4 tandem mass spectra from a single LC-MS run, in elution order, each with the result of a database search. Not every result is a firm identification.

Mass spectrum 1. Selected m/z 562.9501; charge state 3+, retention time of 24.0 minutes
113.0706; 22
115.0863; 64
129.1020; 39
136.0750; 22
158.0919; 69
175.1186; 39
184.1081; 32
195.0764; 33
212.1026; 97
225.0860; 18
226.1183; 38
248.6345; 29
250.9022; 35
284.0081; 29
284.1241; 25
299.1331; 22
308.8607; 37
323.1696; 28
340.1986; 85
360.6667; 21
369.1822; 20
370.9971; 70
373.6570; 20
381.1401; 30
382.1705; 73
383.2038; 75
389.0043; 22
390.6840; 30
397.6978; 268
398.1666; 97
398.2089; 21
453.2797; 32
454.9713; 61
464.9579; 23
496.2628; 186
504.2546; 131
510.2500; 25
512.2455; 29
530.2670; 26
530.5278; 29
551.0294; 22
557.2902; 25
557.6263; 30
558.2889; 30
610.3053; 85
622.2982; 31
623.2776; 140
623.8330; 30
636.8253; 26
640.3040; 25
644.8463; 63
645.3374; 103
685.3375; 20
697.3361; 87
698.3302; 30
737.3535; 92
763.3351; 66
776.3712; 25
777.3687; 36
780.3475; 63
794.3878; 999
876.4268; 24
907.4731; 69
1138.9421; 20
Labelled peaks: 158.0919 = y1-NH3, 175.1186 = y1, 184.1081 = a2, 195.0764 = b2-NH3, 212.1026 = b2, 248.6345 = y4^2+, 284.1241 = PAD internal, 299.1331 = PSN internal, 381.1401 = b4-NH3, 382.1705 = b7-NH3^2+, 383.2038 = PQ[Deamidated]R internal, 390.6840 = b7^2+, 397.6978 = y7^2+, 398.1666 = b4, 496.2628 = y4, 530.2670 = b10-H2O^2+, 610.3053 = y5, 636.8253 = y11-NH3^2+, 645.3374 = y11^2+, 697.3361 = y6, 763.3351 = b7-NH3, 776.3712 = y7-H2O, 777.3687 = y7-NH3, 794.3878 = y7, 876.4268 = b8-NH3, 907.4731 = y8
Putative peptide: NPADPQ[Deamidated]RIPSNPSHR
Chance of being right: 60%
Close rivals: NPADPQR[Deamidated]IPSNPSHR (35%)
The site of the modification is ambiguous.
Protein's organism: Homo sapiens

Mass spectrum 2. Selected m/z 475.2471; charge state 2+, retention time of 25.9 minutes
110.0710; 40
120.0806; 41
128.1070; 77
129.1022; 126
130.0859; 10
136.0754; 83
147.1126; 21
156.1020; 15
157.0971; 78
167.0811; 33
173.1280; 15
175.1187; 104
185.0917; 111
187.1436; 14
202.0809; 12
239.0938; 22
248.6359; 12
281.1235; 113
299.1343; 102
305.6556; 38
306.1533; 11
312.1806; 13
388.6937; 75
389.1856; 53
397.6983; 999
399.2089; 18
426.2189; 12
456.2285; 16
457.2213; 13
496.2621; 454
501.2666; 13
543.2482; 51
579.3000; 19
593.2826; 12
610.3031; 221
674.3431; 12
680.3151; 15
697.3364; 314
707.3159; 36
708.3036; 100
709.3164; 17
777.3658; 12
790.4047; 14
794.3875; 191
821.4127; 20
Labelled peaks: 110.0710 = Imm-H, 128.1070 = a1, 156.1020 = b1, 157.0971 = PS-CO internal, 167.0811 = PS-H2O internal, 175.1187 = y1, 185.0917 = PS internal, 202.0809 = SN internal, 248.6359 = y4^2+, 281.1235 = PSN-H2O internal, 299.1343 = PSN internal, 305.6556 = y5^2+, 312.1806 = y2, 388.6937 = y7-H2O^2+, 389.1856 = y7-NH3^2+, 397.6983 = y7^2+, 399.2089 = y3, 496.2621 = y4, 593.2826 = y5-NH3, 610.3031 = y5, 680.3151 = y6-NH3, 697.3364 = y6, 777.3658 = y7-NH3, 794.3875 = y7
Putative peptide: [Acetyl]-IPSNPSHR
Chance of being right: 99%
Modified residues: acetylation on the N-terminus; Precursor error: +2.0 ppm; Bonds covered: 7 of 7; Protein's organism: Homo sapiens

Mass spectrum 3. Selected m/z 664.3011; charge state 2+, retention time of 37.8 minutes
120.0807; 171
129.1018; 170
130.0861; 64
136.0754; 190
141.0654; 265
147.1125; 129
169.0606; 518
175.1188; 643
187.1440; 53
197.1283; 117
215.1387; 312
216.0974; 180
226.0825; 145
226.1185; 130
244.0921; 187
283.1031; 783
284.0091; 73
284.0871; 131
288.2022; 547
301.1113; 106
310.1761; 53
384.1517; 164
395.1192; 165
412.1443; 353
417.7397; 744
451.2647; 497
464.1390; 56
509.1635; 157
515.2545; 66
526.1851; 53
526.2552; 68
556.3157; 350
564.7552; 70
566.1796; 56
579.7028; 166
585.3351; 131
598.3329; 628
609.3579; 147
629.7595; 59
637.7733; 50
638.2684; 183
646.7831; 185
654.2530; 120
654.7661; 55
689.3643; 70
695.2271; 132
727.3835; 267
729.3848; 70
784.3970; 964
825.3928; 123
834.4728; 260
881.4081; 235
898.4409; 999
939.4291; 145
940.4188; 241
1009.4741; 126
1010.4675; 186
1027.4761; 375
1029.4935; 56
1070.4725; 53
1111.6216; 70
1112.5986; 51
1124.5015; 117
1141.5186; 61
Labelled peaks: 120.0807 = Imm-F, 136.0754 = Imm-Y, 169.0606 = b2-H2O, 175.1188 = y1, 216.0974 = NE-CO internal, 226.0825 = NE-H2O internal, 244.0921 = NE internal, 283.1031 = b3-H2O, 284.0871 = b3-NH3, 288.2022 = y2, 301.1113 = b3, 412.1443 = b4-H2O, 451.2647 = y3, 526.1851 = b5-H2O, 598.3329 = y4, 727.3835 = y5, 784.3970 = y6, 881.4081 = y7-NH3, 898.4409 = y7, 1009.4741 = y8-H2O, 1010.4675 = y8-NH3, 1027.4761 = y8, 1124.5015 = y9-NH3, 1141.5186 = y9
Putative peptide: [Acetyl]-SGNENGEFYLR
Chance of being right: 99%
Modified residues: acetylation on the N-terminus; Precursor error: +2.7 ppm; Bonds covered: 9 of 10; Protein's organism: Homo sapiens

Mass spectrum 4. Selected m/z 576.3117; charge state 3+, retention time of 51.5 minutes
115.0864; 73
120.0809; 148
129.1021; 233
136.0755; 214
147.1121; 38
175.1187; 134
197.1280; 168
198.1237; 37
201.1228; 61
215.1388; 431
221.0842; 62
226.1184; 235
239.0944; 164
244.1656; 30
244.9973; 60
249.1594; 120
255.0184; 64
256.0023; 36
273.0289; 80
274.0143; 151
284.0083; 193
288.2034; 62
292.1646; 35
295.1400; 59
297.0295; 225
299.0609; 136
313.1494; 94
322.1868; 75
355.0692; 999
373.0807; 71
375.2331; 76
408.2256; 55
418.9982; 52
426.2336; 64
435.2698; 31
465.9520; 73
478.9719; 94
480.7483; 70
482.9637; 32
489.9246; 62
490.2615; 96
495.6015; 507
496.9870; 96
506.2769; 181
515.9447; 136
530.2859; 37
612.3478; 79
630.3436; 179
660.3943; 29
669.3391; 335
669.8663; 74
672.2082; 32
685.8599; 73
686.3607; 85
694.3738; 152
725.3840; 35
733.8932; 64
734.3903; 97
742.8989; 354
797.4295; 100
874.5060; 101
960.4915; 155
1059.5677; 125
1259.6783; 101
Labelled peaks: 136.0755 = Imm-Y, 175.1187 = y1, 215.1388 = a2, 288.2034 = y2, 295.1400 = PQS-H2O internal, 313.1494 = PQS internal, 375.2331 = y3, 426.2336 = LPQS internal, 480.7483 = y7^2+, 495.6015 = y12^3+, 506.2769 = y4, 530.2859 = y8^2+, 630.3436 = y10^2+, 669.3391 = y5, 685.8599 = y11-NH3^2+, 686.3607 = y11-NH3^2+ M+1, 694.3738 = y11^2+, 733.8932 = y12-H2O^2+, 734.3903 = y12-NH3^2+, 742.8989 = y12^2+, 797.4295 = y6, 960.4915 = y7, 1059.5677 = y8, 1259.6783 = y10
Putative peptide: ELPQSIVYKYMSIR
Chance of being right: 99%
Modified residues: none; Precursor error: +0.5 ppm; Bonds covered: 11 of 13; Protein's organism: Homo sapiens

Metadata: organism=Homo sapiens. Enzyme used for proteolysis: trypsin. Fragmentation: HCD.